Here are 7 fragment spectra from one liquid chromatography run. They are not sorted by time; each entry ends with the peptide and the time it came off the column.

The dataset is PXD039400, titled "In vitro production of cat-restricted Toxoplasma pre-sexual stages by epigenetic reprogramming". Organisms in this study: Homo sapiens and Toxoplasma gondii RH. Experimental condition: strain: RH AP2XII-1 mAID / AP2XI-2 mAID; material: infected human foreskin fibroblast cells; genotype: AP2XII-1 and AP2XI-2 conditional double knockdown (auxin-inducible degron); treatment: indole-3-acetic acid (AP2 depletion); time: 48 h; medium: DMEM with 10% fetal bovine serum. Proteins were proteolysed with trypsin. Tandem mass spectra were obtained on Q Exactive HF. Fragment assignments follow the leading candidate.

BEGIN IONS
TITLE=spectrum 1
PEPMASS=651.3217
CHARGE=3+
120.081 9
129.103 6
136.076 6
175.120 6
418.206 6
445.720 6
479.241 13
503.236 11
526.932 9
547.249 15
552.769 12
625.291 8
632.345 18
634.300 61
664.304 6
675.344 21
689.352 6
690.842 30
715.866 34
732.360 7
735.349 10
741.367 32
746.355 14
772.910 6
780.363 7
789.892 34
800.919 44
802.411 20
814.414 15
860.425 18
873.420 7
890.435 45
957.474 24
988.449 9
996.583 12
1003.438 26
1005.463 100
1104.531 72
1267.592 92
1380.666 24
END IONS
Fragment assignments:
120.081 → immonium F
136.076 → immonium Y
175.120 → y1
418.206 → y3
445.720 → y7(2+)
503.236 → y8(2+)
526.932 → y13(3+)
547.249 → y4
552.769 → y9(2+)
625.291 → y10-18(2+)
634.300 → y10(2+)
675.344 → y5
689.352 → int. PTIYVD
690.842 → y11(2+)
732.360 → y12-18(2+)
741.367 → y12(2+)
789.892 → y13(2+)
890.435 → y7
1005.463 → y8
1104.531 → y9
1267.592 → y10
Call: EPFPTIYVDSQKENER, firm
Eluted at 93.5 min

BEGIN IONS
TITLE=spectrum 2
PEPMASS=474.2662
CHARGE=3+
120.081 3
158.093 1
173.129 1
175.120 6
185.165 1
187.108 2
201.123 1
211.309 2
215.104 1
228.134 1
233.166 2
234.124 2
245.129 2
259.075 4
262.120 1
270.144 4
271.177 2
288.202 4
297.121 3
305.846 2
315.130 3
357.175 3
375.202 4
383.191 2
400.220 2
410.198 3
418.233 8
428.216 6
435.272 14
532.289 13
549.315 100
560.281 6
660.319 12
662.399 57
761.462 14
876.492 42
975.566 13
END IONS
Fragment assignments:
120.081 → immonium F
158.093 → y1-17
173.129 → int. SL-28
175.120 → y1
187.108 → int. VD-28
201.123 → int. SL
215.104 → int. VD
228.134 → int. IN
234.124 → int. NF-28
262.120 → int. NF
271.177 → y2-17
288.202 → y2
315.130 → b4-18
375.202 → int. INF
428.216 → b5-18
435.272 → y3
532.289 → y4-17
549.315 → y4
660.319 → b7
662.399 → y5
761.462 → y6
876.492 → y7
975.566 → y8
Call: ASSSLVDVINFLR, firm
Eluted at 282.3 min

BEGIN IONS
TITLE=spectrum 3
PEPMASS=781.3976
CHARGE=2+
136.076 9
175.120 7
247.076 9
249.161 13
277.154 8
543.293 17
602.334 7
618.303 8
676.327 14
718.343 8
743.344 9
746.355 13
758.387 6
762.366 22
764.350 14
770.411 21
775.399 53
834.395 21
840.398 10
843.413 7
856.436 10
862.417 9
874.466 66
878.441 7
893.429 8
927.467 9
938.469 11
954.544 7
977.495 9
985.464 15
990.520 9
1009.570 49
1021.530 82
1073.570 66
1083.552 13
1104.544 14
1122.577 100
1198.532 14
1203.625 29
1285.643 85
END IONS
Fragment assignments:
136.076 → immonium Y
249.161 → a2
277.154 → b2
676.327 → y5
775.399 → y6
874.466 → y7
1021.530 → y8
1122.577 → y9
1285.643 → y10
Call: YLYTFVVEDREK, firm
Eluted at 108.0 min

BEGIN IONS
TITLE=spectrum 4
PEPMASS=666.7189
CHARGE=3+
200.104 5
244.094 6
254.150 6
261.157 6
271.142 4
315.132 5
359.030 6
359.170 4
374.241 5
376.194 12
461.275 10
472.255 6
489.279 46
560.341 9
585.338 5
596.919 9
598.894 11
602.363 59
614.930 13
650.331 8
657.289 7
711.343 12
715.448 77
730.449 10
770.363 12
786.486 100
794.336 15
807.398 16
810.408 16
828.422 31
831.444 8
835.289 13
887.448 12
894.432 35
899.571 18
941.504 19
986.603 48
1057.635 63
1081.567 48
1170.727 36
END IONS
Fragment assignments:
200.104 → b3
271.142 → b4
359.170 → y3-17
376.194 → y3
472.255 → y4-17
489.279 → y4
585.338 → y5-17
602.363 → y5
711.343 → b9-18
715.448 → y6
786.486 → y7
810.408 → b10-18
828.422 → b10
899.571 → y8
941.504 → b11
986.603 → y9
1057.635 → y10
1081.567 → b13-18
1170.727 → y11
Call: AAGAASAQTVLASLALLLNSR, firm
Eluted at 372.8 min

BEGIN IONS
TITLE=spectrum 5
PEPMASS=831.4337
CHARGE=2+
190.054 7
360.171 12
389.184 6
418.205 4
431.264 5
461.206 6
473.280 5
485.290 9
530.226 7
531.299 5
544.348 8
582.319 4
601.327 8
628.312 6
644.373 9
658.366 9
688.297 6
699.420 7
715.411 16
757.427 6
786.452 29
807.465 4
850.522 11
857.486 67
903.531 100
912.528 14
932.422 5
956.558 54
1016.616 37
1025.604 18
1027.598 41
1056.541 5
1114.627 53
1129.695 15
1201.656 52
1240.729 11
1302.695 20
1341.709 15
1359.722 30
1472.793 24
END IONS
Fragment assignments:
190.054 → b1
418.205 → y4
461.206 → b4
530.226 → b5-18
531.299 → y5
601.327 → y13(2+)
644.373 → y6
688.297 → b7-18
715.411 → y7
786.452 → y8
857.486 → y9
956.558 → y10
1027.598 → y11
1114.627 → y12
1201.656 → y13
1302.695 → y14
1341.709 → y15-18
1359.722 → y15
1472.793 → y16
Call: (+42.01)-M(+15.99)LGTSSAVAAALLEGGR, firm
Likely also present: GTVM(+15.99)QLIPYVIQGVK/2 at m/z 831.47, with y4 431.264, y5 544.348, y8 903.531, y9 1016.616, y10 1129.695
Eluted at 222.7 min

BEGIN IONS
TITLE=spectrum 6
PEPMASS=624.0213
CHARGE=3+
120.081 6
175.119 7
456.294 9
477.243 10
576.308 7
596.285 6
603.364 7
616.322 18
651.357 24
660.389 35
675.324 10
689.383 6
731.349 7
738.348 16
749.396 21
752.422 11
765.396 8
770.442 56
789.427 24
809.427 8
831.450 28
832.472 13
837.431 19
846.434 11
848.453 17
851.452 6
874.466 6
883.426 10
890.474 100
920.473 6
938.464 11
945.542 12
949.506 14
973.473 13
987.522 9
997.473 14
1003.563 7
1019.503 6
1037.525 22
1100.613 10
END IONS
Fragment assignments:
120.081 → immonium F
175.119 → y1
456.294 → y4
603.364 → y5
660.389 → y6
765.396 → y14(2+)
770.442 → b7
789.427 → y7
890.474 → y8
1003.563 → y9
1100.613 → y10
Call: KLVAETQPITEGFPALR, firm
Eluted at 145.4 min

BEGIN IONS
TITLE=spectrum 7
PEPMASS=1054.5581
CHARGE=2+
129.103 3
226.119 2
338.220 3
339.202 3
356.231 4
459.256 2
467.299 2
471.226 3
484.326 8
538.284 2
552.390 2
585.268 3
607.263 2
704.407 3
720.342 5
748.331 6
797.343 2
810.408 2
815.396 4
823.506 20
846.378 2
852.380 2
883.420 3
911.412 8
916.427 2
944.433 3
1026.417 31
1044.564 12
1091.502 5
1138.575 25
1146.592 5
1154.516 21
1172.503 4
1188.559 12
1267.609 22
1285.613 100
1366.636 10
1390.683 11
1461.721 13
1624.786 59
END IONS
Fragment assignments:
226.119 → b2-17
338.220 → b3-18
339.202 → b3-17
356.231 → b3
467.299 → b4-17
471.226 → int. PPFE
484.326 → b4
538.284 → y4
585.268 → int. PPFEN
748.331 → int. PPFENY
815.396 → y6
823.506 → b7
944.433 → y7
1091.502 → y8
1188.559 → y9
1267.609 → y10-18
1285.613 → y10
1624.786 → y13
Call: KNLKPEIPPFENYYDKL, firm
Eluted at 171.4 min